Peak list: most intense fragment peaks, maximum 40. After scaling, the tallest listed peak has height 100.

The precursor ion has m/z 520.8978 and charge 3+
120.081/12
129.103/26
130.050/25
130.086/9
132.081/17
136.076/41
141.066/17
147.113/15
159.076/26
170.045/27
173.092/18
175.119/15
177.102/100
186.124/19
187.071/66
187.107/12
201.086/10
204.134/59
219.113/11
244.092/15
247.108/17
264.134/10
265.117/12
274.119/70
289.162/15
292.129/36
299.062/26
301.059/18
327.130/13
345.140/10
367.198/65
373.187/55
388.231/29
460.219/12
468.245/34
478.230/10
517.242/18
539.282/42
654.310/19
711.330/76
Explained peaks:
y1 147.11
y2 204.13
y3 367.20
y4 468.25
y5 539.28
y6 654.31
y7 711.33
b2 292.13
b4 478.23
y1-H2O 129.10
y1-NH3 130.09
y2-H2O 186.12
y2-NH3 187.11
b2-H2O 274.12
b3-H2O 373.19
b4-H2O 460.22
b5-H2O 517.24
a1 177.10
a2 264.13
internal GE-CO 159.08
internal AT 173.09
internal GE 187.07
internal GEG 244.09
internal TY-H2O 247.11
internal TY 265.12
internal GDAT 345.14
imm. F 120.08
imm. Y 136.08
Possible sequences:
  [Carbamidomethyl]-FSVSGEGEGDATYGK (prob. 70%)
Precursor neutral mass: 1559.672 Da

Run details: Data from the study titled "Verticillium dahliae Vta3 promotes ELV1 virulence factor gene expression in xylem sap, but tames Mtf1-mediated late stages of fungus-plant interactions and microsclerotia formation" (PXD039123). The sample comes from Verticillium dahliae JR2. Mycelium grown 5 days in potato dextrose medium; protein extraction, GFP-Trap agarose pull-down, chloroform-methanol extraction, trypsin digest with RapiGest, StageTip cleanup; nanoLC-MS/MS on Q Exactive HF (HCD), MaxQuant/Perseus label-free analysis. Experimental condition: strain: JR2; material: mycelium; medium: potato dextrose medium; time: 5 days growth; extract: GFP-Trap pull-down eluate. The peptides result from digestion with trypsin. Instrument for these spectra: Q Exactive HF. Multiply charged fragments may be listed at their singly charged m/z, since the data were charge-deconvoluted.